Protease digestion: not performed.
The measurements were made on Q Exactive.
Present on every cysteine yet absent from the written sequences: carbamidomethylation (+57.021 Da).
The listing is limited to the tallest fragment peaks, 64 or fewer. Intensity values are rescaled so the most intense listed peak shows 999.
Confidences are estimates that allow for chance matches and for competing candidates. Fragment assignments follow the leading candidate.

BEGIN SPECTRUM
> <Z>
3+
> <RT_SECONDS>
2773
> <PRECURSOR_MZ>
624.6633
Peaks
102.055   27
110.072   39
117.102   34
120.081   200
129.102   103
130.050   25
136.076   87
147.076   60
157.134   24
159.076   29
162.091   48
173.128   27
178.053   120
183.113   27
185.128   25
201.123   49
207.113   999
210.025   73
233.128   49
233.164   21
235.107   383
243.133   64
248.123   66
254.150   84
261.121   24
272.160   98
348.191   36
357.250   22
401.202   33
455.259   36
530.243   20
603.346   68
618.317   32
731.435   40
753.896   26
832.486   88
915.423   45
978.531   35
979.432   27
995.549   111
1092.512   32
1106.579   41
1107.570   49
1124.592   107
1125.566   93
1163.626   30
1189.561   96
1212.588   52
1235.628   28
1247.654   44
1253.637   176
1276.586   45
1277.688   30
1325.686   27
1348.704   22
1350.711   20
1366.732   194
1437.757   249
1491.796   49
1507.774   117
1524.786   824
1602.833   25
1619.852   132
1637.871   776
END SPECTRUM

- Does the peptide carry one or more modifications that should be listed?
  None to report.

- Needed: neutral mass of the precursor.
  It comes to 1870.968 Da, via (m/z − 1.00728) × 3.

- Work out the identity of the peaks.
  - 147.076: y1 +Q
- 248.123: y2 +T
- 603.346: y5 +KLN
- 731.435: y6 +K
- 832.486: y7 +T
- 995.549: y8 +Y
- 1124.592: y9 +E
- 1253.637: y10 +E
- 1437.757: y12 +AL
- 1524.786: y13 +S
- 1637.871: y14 +L
- 235.107: b2 +SF
- 348.191: b3 +L
- 130.050: y1-NH3
- 978.531: y8-NH3
- 1106.579: y9-H2O
- 1107.570: y9-NH3
- 1235.628: y10-H2O
- 618.317: y10-H2O++
- 1348.704: y11-H2O
- 753.896: y13-H2O++
- 1619.852: y14-H2O
- 207.113: a2
- 157.134: internal AL-CO
- 159.076: internal SA
- 173.128: internal LS-CO
- 183.113: internal LS-H2O
- 185.128: internal AL
- 201.123: internal LS
- 243.133: internal LE
- 254.150: internal LSA-H2O
- 272.160: internal LSA
- 401.202: internal SALE
- 102.055: immonium E
- 120.081: immonium F
- 136.076: immonium Y

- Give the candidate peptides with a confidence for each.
  SFLSALEEYTKKLNTQ
ID confidence: 0.99
Not ruled out: none close